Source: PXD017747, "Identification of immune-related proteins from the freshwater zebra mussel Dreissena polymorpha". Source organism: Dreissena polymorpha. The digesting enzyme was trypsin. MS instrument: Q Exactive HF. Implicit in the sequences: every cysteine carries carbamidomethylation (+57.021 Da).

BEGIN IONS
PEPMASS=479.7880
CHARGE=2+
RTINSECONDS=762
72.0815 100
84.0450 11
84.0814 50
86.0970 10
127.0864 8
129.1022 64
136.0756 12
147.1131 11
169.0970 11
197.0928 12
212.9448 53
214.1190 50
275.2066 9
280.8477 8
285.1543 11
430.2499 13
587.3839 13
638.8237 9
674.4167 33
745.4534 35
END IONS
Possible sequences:
1. VNASGAALKK, probability 0.99
Mods: none
Calculated monoisotopic mass: 957.5607 Da
Precursor error: +0.7 ppm
Bonds covered: 6 of 9
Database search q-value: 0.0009
Protein: Fascin (DPMN_023724, A0A9D4LMM8)
Position in protein: 37-46
Organism: Dreissena polymorpha
Neutral mass: 957.561 Da
Annotated peaks: 72.0815 = V immonium; 84.0814 = K-NH3 immonium; 86.0970 = L/I immonium; 129.1022 = y1-H2O; 147.1131 = y1; 197.0928 = b2-NH3; 214.1190 = b2; 275.2066 = y2; 285.1543 = b3; 430.2499 = y9++; 587.3839 = y6; 674.4167 = y7; 745.4534 = y8